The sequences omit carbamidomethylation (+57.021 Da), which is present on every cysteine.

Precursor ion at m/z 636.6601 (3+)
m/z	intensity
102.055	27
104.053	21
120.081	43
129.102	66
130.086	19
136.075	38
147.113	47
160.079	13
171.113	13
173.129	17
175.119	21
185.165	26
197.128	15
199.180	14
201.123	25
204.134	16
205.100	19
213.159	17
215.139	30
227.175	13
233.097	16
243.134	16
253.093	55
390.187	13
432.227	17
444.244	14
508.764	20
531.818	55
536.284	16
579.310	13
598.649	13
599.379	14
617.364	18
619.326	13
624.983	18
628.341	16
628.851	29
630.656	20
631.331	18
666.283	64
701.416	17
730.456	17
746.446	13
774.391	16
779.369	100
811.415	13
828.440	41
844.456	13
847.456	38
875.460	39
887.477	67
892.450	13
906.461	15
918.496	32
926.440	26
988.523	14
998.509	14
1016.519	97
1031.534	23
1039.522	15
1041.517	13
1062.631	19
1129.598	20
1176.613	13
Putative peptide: DHGLENLIEGELRPGMK
Confidence: 99%
Mods: none | Error: +0.7 ppm | Matched intensity: 51% | Cleavages seen: 8 of 16 | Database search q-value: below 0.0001
Assignments:
| m/z | ion |
|---|---|
| 102.055 | imm E |
| 104.053 | imm M |
| 129.102 | y1-H2O |
| 130.086 | y1-NH3 |
| 147.113 | y1 |
| 171.113 | internal-GL |
| 199.180 | internal-LI-CO |
| 215.139 | internal-LE-CO |
| 227.175 | internal-LI |
| 243.134 | internal-LE |
| 253.093 | b2 |
| 390.187 | b7^2+ |
| 432.227 | y4 |
| 444.244 | y8^2+ |
| 508.764 | y9^2+ |
| 630.656 | precursor-H2O^3+ |
| 666.283 | b6 |
| 701.416 | y6 |
| 779.369 | b7 |
| 828.440 | y15^2+ |
| 887.477 | y8 |
| 892.450 | b8 |
| 998.509 | y9-H2O |
| 1016.519 | y9 |
| 1129.598 | y10 |

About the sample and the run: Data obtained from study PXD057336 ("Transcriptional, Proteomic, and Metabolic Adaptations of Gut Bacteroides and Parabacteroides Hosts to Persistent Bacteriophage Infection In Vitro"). Protease for the digest: trypsin. Instrument = Orbitrap Exploris 480; fragmentation = HCD.